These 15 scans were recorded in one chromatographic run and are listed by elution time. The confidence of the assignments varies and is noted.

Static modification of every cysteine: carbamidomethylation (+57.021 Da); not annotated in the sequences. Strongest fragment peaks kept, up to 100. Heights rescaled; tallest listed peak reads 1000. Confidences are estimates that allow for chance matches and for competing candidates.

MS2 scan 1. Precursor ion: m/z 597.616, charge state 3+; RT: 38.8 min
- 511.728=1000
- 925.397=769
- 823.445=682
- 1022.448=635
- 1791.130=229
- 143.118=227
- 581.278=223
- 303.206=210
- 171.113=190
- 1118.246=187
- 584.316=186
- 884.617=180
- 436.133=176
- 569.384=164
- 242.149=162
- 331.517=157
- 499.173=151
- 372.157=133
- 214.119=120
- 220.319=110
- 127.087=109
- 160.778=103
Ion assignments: 581.278 y5; 925.397 y8 +PCS; 1022.448 y9 +P; 511.728 y9^2; 171.113 b2 +VA; 242.149 b3 +A; 143.118 a2; 214.119 internal-AAA
Putative peptide: VAAAAGSGPSPPCSPGHDR
Probability: 90%
Monoisotopic mass: 1789.8166 Da
Intensity explained: 54%
Source protein: Phosphatidylinositol 4-kinase type 2-alpha (Pi4k2a, Q2TBE6)
Measured neutral mass: 1789.826 Da

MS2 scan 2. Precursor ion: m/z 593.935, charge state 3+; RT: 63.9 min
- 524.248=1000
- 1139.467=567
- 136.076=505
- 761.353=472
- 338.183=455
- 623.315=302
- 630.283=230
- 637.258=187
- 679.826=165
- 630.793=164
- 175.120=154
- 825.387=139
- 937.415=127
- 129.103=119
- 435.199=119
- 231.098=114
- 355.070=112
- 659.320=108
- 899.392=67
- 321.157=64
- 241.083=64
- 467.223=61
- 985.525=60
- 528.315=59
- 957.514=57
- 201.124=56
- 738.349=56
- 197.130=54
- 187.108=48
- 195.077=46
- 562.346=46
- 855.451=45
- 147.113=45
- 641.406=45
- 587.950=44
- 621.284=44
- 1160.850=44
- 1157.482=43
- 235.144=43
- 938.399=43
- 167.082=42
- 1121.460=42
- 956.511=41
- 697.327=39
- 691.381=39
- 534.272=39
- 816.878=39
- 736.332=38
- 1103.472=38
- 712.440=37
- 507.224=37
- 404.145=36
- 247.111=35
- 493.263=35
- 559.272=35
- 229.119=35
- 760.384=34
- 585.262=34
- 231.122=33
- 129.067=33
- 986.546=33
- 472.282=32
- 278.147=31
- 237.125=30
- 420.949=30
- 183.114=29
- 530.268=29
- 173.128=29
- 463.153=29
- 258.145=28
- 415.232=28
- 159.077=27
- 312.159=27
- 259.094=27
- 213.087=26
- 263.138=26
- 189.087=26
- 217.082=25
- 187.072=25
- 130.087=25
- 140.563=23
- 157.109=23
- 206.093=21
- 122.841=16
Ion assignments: 175.120 y1 +R; 338.183 y2 +Y; 467.223 y3 +E; 524.248 y4 +G; 623.315 y5 +V; 312.159 y5^2; 738.349 y6 +D; 825.387 y7 +S; 1103.472 y9 +YD; 630.283 y10^2 +R; 679.826 y11^2 +V; 761.353 y12^2 +Y; 259.094 b2 +EE; 1157.482 b9; 157.109 y1-H2O; 321.157 y2-NH3; 507.224 y4-NH3; 621.284 y10-H2O^2; 816.878 y13-H2O^2; 241.083 b2-H2O; 404.145 b3-H2O; 659.320 b5-H2O; 937.415 b7-H2O; 938.399 b7-NH3; 1139.467 b9-H2O; 231.098 a2; 159.077 internal-GE-CO; 187.072 internal-GE; 235.144 internal-YV-CO; 263.138 internal-YV; 435.199 internal-RYD; 534.272 internal-VRYD; 136.076 immonium Y
Putative peptide: EEYVRYDSDVGEYR
Probability: 99%
Monoisotopic mass: 1778.7748 Da
Intensity explained: 69%
Measured neutral mass: 1778.783 Da

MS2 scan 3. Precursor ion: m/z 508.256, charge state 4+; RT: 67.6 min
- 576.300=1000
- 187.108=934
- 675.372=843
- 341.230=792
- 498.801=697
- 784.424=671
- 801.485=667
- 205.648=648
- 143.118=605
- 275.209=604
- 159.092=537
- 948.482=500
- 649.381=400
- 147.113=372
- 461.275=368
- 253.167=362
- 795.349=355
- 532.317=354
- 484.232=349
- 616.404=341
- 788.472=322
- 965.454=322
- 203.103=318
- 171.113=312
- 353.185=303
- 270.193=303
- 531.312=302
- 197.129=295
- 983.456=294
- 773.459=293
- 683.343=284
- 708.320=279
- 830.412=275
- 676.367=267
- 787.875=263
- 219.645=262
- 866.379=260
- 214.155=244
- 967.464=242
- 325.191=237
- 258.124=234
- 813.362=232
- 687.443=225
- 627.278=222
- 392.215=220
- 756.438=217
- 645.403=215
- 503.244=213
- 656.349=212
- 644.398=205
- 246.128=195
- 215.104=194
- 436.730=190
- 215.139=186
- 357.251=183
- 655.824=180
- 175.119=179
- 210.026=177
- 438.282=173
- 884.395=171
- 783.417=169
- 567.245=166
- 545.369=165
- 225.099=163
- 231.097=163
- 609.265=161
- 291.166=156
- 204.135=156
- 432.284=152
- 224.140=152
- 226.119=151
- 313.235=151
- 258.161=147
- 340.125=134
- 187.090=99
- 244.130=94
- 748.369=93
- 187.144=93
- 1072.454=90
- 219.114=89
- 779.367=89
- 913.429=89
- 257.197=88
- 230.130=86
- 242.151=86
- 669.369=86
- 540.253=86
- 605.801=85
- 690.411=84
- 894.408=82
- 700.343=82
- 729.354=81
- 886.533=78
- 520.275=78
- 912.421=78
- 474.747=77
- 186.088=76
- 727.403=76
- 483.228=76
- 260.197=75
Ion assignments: 147.113 y1 +K; 275.209 y2 +K; 461.275 y4 +AD; 576.300 y5 +D; 675.372 y6 +V; 948.482 y8 +CL; 474.747 y8^2; 787.875 y14^2; 171.113 b2 +VA; 983.456 b9; 257.197 y2-H2O; 187.108 y3-NH3^2; 779.367 y14-NH3^2; 965.454 b9-H2O; 483.228 b9-H2O^2; 143.118 a2; 340.125 internal-SHD; 159.092 immonium W
Putative peptide: VAWVSHDSTVCLVDADKK
Probability: 90%
Monoisotopic mass: 2028.9939 Da
Intensity explained: 29%
Measured neutral mass: 2028.995 Da

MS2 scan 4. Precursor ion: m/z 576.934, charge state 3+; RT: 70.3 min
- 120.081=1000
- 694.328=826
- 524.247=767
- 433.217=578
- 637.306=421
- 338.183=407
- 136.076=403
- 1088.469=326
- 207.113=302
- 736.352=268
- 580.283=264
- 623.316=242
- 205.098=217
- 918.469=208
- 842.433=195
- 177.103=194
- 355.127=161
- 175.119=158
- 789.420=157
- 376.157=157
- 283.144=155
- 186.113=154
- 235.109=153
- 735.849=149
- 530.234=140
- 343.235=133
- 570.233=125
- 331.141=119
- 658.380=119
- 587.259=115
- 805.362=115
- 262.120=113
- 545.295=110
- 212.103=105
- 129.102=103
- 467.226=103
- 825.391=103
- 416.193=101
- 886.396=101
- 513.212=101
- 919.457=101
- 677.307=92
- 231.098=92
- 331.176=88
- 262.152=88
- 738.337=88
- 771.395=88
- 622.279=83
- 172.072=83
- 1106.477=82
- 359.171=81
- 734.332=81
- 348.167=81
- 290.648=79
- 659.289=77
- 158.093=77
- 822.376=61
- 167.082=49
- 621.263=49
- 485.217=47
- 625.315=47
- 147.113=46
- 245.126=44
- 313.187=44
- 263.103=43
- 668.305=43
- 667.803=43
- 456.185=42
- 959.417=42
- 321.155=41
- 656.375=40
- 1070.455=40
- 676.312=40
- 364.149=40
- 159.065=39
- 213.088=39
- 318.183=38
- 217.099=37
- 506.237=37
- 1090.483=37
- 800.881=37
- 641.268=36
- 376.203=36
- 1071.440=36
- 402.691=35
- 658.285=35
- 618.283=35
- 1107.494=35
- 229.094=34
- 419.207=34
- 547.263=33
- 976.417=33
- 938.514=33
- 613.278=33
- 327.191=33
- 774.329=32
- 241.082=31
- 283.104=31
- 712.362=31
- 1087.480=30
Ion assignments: 175.119 y1 +R; 338.183 y2 +Y; 467.226 y3 +E; 524.247 y4 +G; 623.316 y5 +V; 738.337 y6 +D; 1087.480 y9 +FDS; 735.849 y12^2 +NLR; 1106.477 b9; 158.093 y1-NH3; 321.155 y2-NH3; 506.237 y4-H2O; 241.082 b2-H2O; 355.127 b3-H2O; 1088.469 b9-H2O; 231.098 a2; 419.207 internal-RFD; 120.081 immonium F; 136.076 immonium Y
Putative peptide: EENLRFDSDVGEYR
Probability: 99%
Monoisotopic mass: 1727.7751 Da
Intensity explained: 33%
Measured neutral mass: 1727.780 Da

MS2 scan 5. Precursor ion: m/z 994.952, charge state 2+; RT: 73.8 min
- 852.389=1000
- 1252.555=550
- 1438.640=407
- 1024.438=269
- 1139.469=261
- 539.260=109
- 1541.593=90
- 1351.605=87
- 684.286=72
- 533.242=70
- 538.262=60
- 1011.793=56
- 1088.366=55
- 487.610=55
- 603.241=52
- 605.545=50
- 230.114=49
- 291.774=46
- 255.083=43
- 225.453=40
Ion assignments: 539.260 y4; 852.389 y7 +PSE; 1024.438 y9 +GD; 1139.469 y10 +D; 1252.555 y11 +L; 1351.605 y12 +V; 1438.640 y13 +S; 533.242 b5-H2O; 230.114 internal-TQ
Putative peptide: GTQTYSVLDGDPSENYSR
Probability: 90%
Monoisotopic mass: 1987.8759 Da
Intensity explained: 82%
Source protein: DNA mismatch repair protein Msh6 (Msh6, P54276)
Measured neutral mass: 1987.889 Da

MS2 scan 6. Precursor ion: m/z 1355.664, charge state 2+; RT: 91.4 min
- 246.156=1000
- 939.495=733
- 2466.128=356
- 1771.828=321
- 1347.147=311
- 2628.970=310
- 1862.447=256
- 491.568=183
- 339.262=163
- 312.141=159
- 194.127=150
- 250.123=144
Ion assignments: 246.156 y2 +AR; 1771.828 y15; 939.495 b9; 1347.147 precursor-NH3^2
Putative peptide: AVTELGRPDAENWNSQPEILEDAR
Probability: 60%
Measured neutral mass: 2709.313 Da

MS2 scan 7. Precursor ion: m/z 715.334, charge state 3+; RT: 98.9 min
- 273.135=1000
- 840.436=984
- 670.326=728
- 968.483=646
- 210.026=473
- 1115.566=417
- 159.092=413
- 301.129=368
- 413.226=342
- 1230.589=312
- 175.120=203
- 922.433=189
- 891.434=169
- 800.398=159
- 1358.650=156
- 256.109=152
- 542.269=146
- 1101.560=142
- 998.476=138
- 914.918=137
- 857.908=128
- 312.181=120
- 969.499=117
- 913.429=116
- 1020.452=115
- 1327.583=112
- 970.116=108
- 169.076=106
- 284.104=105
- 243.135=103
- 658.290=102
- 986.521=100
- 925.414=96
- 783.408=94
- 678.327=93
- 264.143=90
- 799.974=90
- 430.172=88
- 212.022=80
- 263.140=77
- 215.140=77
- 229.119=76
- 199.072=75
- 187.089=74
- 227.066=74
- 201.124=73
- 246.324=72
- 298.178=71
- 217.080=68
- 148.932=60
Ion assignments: 175.120 y1 +R; 312.181 y2 +H; 413.226 y3 +T; 542.269 y4 +E; 670.326 y5 +Q; 783.408 y6 +I; 840.436 y7 +G; 968.483 y8 +Q; 1115.566 y9 +F; 1230.589 y10 +D; 1358.650 y11 +Q; 800.398 y13^2 +LQ; 857.908 y14^2 +D; 922.433 y15^2 +E; 301.129 b2 +NW; 430.172 b3 +E; 658.290 b5 +DL; 913.429 y15-H2O^2; 284.104 b2-NH3; 273.135 a2; 201.124 internal-DL-CO; 229.119 internal-DL; 159.092 immonium W
Putative peptide: NWEDLQQDFQGIQETHR
Probability: 99%
Monoisotopic mass: 2142.9719 Da
Intensity explained: 69%
Source protein: Transmembrane protein 120A (Tmem120a, Q8C1E7)
Measured neutral mass: 2142.980 Da

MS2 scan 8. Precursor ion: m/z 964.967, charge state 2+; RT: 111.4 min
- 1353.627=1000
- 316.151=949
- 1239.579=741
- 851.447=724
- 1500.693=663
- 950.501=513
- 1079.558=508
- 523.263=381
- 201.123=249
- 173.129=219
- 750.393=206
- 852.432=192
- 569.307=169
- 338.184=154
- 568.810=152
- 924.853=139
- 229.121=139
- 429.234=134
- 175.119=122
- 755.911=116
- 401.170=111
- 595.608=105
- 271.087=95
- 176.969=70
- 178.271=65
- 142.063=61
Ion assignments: 175.119 y1 +R; 338.184 y2 +Y; 523.263 y4 +NA; 750.393 y6 +NL; 851.447 y7 +T; 950.501 y8 +V; 1079.558 y9 +E; 1239.579 y10 +C; 1353.627 y11 +N; 1500.693 y12 +F; 201.123 b2 +SL; 316.151 b3 +D; 429.234 b4 +L; 173.129 a2; 229.121 internal-LD
Putative peptide: SLDLFNCEVTNLNAYR
Probability: 99%
Monoisotopic mass: 1927.9098 Da
Intensity explained: 84%
Source protein: Acidic leucine-rich nuclear phosphoprotein 32 family member A (Anp32a, O35381)
Measured neutral mass: 1927.919 Da

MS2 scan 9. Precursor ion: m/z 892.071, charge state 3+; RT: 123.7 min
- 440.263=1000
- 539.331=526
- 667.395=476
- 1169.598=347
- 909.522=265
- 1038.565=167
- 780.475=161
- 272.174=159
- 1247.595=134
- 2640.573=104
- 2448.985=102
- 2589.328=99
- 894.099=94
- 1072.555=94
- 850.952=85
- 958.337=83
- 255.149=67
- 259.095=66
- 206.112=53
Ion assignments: 272.174 y2 +PR; 440.263 y4 +PA; 539.331 y5 +V; 667.395 y6 +Q; 780.475 y7 +I; 909.522 y8 +E; 1038.565 y9 +E; 1169.598 y10 +M; 259.095 b2 +EE; 255.149 y2-NH3; 958.337 b8-H2O
Putative peptide: EEETDENETEWLMEEIQVPAPR
Probability: 90%
Monoisotopic mass: 2673.1752 Da
Intensity explained: 81%
Source protein: Cation-independent mannose-6-phosphate receptor (Igf2r, Q07113)
Measured neutral mass: 2673.191 Da

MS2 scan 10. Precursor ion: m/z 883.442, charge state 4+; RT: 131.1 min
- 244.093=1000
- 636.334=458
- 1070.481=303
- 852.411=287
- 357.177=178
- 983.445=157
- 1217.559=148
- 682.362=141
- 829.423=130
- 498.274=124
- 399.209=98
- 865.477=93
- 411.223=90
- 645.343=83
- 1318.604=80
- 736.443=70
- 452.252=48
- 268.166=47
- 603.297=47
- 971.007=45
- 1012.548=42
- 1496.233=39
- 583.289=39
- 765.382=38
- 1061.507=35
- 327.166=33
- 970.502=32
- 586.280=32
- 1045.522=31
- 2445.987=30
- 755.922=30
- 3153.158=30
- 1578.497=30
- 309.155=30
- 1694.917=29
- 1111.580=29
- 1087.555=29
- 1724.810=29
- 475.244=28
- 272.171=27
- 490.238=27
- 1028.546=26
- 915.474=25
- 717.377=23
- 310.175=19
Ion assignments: 310.175 y2 +YK; 411.223 y3 +T; 636.334 y5 +PQ; 765.382 y6 +E; 852.411 y7 +S; 983.445 y8 +M; 1070.481 y9 +S; 1217.559 y10 +F; 1318.604 y11 +T; 244.093 b2 +DQ; 357.177 b3 +I; 268.166 internal-PGL; 309.155 internal-PQT-H2O; 327.166 internal-PQT; 399.209 internal-PGLM; 452.252 internal-PSPGL; 498.274 internal-PGLMV; 583.289 internal-PSPGLM; 645.343 internal-PGLMVF
Putative peptide: DQIPSPGLMVFPKPQTALEYTFSMSEPQTYK
Probability: 90%
Monoisotopic mass: 3529.7149 Da
Intensity explained: 74%
Source protein: Sodium/potassium-transporting ATPase subunit beta-3 (Atp1b3, P97370)
Measured neutral mass: 3529.739 Da

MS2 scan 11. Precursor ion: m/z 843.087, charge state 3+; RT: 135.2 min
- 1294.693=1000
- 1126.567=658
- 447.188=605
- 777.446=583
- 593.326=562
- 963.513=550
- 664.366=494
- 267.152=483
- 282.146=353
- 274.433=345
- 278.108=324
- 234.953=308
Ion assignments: 593.326 y5; 664.366 y6 +A; 777.446 y7 +L; 963.513 y9 +DA; 1126.567 y10 +Y; 447.188 internal-PAYD
Putative peptide: GQGVYLGMPGCLPAYDALAGEFIK
Probability: 90%
Monoisotopic mass: 2526.2287 Da
Intensity explained: 55%
Source protein: Endoplasmic reticulum resident protein 29 (Erp29, P57759)
Measured neutral mass: 2526.239 Da

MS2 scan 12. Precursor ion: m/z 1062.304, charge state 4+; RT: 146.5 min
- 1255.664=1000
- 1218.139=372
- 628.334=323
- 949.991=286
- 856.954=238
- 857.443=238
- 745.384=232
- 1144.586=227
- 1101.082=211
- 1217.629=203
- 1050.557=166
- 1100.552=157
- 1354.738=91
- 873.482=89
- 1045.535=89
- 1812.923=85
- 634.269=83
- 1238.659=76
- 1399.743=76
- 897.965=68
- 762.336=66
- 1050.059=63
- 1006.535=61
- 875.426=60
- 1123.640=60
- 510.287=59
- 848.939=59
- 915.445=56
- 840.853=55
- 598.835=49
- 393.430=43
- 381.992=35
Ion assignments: 745.384 y7; 873.482 y8 +K; 1045.535 y10 +GD; 1255.664 y12 +PI; 628.334 y12^2; 1354.738 y13 +V; 856.954 y17^2; 949.991 y18^2 +W; 1006.535 y19^2 +L; 1050.059 y20^2 +S; 1217.629 y23^2 +FST; 634.269 b5; 762.336 b6 +Q; 875.426 b7 +L; 857.443 b15^2; 1812.923 b16 +V; 1238.659 y12-NH3; 848.939 b15-NH3^2; 897.965 b16-H2O^2; 1218.139 y23^2 iso1
Putative peptide: EDFELQLNKPLALDSVFSTSLWGGMLVPIGDKPSSIADR
Probability: 90%
Monoisotopic mass: 4245.1668 Da
Intensity explained: 76%
Source protein: Sorting and assembly machinery component 50 homolog (Samm50, Q8BGH2)
Measured neutral mass: 4245.187 Da

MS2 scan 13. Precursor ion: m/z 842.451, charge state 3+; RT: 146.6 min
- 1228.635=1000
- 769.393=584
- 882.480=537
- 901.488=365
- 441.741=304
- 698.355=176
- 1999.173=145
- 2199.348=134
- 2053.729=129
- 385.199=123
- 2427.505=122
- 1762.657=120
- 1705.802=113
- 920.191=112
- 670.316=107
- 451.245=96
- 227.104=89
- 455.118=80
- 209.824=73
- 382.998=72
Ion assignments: 769.393 b7; 882.480 b8 +L
Putative peptide: LAENNINLIFAVTKNHYM(ox)LYK
Probability: 60%
Measured neutral mass: 2524.331 Da

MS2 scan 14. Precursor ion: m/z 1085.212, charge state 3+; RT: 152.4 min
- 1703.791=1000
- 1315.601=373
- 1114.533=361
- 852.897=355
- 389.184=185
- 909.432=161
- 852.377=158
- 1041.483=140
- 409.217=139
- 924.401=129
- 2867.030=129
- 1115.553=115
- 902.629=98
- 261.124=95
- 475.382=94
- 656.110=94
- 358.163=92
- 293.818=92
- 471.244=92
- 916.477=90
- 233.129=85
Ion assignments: 409.217 y3 +SFR; 909.432 y7; 1315.601 y10 +FQM; 1703.791 y13 +PYQ; 852.377 y13^2; 358.163 b3 +IED; 471.244 b4 +L; 1114.533 b11; 261.124 y4-NH3^2; 389.184 internal-PYQ
Putative peptide: IEDLLSGEGEAPILLPYQFQMEEIESFR
Probability: 90%
Monoisotopic mass: 3252.5900 Da
Intensity explained: 65%
Source protein: Probable ATP-dependent RNA helicase DDX56 (Ddx56, Q9D0R4)
Measured neutral mass: 3252.614 Da

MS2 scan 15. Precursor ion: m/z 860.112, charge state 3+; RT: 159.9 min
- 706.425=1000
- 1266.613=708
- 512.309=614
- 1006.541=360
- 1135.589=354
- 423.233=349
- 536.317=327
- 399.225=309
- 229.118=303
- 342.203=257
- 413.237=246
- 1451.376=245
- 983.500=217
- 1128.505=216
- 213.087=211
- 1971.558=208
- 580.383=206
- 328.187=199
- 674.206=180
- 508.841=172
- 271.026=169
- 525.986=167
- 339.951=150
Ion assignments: 423.233 y3 +TFR; 536.317 y4 +L; 706.425 y6 +GL; 1006.541 y8 +NW; 1135.589 y9 +E; 1266.613 y10 +M; 229.118 b2 +LD; 342.203 b3 +L; 512.309 b5 +VA; 213.087 internal-PD; 328.187 internal-DLV; 399.225 internal-DLVA
Putative peptide: LDLVAIPDFEAGAMENWGLLTFR
Probability: 90%
Monoisotopic mass: 2577.2937 Da
Intensity explained: 70%
Source protein: Leucyl-cystinyl aminopeptidase (Lnpep, Q8C129)
Measured neutral mass: 2577.314 Da

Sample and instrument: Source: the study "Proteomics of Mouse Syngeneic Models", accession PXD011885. Source species: Mus musculus. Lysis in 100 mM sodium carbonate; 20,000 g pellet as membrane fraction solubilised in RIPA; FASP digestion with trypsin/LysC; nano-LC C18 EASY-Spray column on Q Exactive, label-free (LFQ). Sample conditions: strain: A20; tumor type: B cell lymphoma; extract: membrane-enriched fraction. Protein digestion was performed with trypsin. Instrument: Q Exactive (fragmentation by HCD).